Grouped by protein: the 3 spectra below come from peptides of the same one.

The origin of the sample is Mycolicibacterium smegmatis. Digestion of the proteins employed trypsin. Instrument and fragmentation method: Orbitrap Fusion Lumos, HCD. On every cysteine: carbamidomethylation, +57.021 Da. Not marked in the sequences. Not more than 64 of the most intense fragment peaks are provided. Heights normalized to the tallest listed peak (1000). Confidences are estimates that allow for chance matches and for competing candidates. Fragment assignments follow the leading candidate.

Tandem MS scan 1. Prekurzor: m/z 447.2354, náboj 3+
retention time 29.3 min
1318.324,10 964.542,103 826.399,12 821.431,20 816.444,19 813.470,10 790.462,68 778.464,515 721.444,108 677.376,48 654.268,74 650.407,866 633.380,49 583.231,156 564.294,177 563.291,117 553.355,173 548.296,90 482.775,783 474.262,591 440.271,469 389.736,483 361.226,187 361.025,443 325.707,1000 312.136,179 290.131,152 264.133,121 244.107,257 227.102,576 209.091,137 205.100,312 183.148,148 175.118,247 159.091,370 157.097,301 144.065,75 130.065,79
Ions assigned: y1 +R at 175.118; y3 +HK at 440.271; y4 +I at 553.355; y5 +P at 650.407; y5++ at 325.707; y6 +A at 721.444; y6++ at 361.226; y7 +G at 778.464; y7++ at 389.736; y8 +W at 964.542; y8++ at 482.775; y9++ +M at 548.296; b1 +[Acetyl]-T at 144.065; y5-NH3 at 633.380; y8-NH3++ at 474.262; b2-H2O at 227.102; int(WG) at 244.107; Imm-W at 159.091
Leading candidate: [Acetyl]-TTMWGAPIHKR 0.99

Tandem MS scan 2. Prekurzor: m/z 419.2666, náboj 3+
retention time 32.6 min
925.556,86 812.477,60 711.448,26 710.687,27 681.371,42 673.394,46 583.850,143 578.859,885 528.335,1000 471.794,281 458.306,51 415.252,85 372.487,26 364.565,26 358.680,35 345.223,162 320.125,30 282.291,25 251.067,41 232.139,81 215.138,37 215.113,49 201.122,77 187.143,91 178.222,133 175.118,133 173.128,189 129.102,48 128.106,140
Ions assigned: y1 +R at 175.118; y2 +G at 232.139; y3 +I at 345.223; y4 +L at 458.306; y6 +NT at 673.394; y7++ +R at 415.252; y8++ +L at 471.794; y9++ +I at 528.335; y10++ +T at 578.859; b2 +VT at 201.122; y2-NH3 at 215.113; y7-NH3 at 812.477; y8-NH3 at 925.556; a2 at 173.128; int(TI-CO) at 187.143; int(TI) at 215.138
Leading candidate: VTILRNTLIGR 0.99

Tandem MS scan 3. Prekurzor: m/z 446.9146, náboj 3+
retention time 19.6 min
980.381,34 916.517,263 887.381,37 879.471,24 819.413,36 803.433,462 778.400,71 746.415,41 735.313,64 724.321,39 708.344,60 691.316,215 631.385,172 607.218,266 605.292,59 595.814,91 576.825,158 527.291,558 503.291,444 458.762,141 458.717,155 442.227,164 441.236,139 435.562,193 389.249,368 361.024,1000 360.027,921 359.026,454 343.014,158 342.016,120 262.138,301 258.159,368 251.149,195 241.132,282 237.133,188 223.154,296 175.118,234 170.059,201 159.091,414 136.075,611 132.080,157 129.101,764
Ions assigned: y1 +R at 175.118; y3 +TI at 389.249; y4 +N at 503.291; y5 +K at 631.385; y6 +D at 746.415; y7 +G at 803.433; y8 +I at 916.517; y8++ at 458.762; y9++ +H at 527.291; y10++ +V at 576.825; b6 at 708.344; b7-NH3 at 819.413; a2 at 258.159; precursor-NH3+++ at 441.236; Imm-W at 159.091
Leading candidate: WVHIGDKNTIR 0.99

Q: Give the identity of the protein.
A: Hexapeptide transferase family protein (MSMEI_1024, I7FB24).

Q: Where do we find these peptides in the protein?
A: TTMWGAPIHKR (2-12), WVHIGDKNTIR (90-100), VTILRNTLIGR (176-186).

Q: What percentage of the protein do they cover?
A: Coverage: 33 of 247 residues, 13%.